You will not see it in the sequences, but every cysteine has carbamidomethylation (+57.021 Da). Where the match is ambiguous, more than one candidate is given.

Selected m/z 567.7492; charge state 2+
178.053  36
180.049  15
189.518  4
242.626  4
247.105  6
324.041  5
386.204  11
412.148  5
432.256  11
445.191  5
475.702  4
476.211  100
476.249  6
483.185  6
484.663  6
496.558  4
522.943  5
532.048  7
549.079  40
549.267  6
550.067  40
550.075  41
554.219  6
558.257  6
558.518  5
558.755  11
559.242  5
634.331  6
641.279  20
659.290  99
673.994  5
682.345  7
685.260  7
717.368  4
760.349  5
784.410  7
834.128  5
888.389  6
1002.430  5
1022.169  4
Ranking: {"SIDEDVTQNN": 0.99}
Mods: none | Chemical formula: C44H71N13O22 | Calculated mass: 1133.4837 Da | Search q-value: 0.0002 | Observed mass: 1133.484 Da | Order taken from the database: S1-E4, D5-V6
Peak assignments: 247.11 = y2; 476.21 = y4; 445.19 = b4; 659.29 = b6; 760.35 = b7; 888.39 = b8; 1002.43 = b9; 558.26 = y5-NH3; 641.28 = b6-H2O; 558.76 = prec-H2O 2+; 559.24 = prec-NH3 2+

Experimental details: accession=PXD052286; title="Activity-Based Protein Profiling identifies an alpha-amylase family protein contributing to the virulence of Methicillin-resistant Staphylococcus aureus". The sample comes from Staphylococcus aureus. Experimental condition: strain: USA300 JE2; material: cells; medium: tryptic soy agar with 100 mM MgCl2; time: 24 h growth; extract: streptavidin enrichment of probe-labelled proteins. Enzyme used for proteolysis: trypsin. Mass spectrometer: LTQ Orbitrap. Fragmentation method: CID.